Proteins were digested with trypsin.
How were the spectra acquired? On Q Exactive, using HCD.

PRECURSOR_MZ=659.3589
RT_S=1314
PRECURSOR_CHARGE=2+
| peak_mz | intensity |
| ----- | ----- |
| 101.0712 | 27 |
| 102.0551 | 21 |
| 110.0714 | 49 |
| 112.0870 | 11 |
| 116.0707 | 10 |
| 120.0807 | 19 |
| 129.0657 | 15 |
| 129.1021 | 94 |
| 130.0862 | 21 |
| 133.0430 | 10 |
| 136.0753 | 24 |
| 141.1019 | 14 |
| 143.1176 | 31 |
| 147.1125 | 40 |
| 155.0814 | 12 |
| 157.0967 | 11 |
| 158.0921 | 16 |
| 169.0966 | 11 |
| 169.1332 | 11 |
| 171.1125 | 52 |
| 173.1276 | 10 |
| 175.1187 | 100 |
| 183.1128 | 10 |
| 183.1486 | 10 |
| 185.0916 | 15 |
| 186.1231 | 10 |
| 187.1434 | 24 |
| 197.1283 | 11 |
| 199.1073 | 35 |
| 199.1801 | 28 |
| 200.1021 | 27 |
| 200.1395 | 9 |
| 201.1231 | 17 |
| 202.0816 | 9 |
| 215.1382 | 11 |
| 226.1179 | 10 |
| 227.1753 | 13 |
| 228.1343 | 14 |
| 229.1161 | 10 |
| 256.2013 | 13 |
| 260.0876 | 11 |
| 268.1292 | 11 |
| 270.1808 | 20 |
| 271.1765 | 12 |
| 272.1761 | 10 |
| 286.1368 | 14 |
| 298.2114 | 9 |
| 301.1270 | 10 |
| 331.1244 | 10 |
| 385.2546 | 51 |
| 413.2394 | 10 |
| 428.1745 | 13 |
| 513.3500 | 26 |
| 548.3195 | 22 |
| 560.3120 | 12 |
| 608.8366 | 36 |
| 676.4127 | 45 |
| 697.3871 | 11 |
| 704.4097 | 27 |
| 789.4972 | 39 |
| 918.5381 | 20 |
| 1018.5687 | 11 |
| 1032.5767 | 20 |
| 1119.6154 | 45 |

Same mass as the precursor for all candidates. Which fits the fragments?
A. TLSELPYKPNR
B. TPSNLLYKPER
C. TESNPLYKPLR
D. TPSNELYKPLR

D

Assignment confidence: confident
Ion assignments:
- 175.1187: y1
- 385.2546: y3
- 513.3500: y4
- 676.4127: y5
- 789.4972: y6
- 918.5381: y7
- 1032.5767: y8
- 1119.6154: y9
- 560.3120: y9(2+)
- 608.8366: y10(2+)
- 199.1073: b2
- 286.1368: b3
- 158.0921: y1-NH3
- 271.1765: y2-NH3
- 268.1292: b3-H2O
- 171.1125: a2
- 157.0967: internal PS-CO
- 185.0916: internal PS
- 202.0816: internal SN
- 331.1244: internal SNE
- 428.1745: internal PSNE
- 102.0551: Imm-E
- 112.0870: Imm-R-NH3
- 136.0753: Imm-Y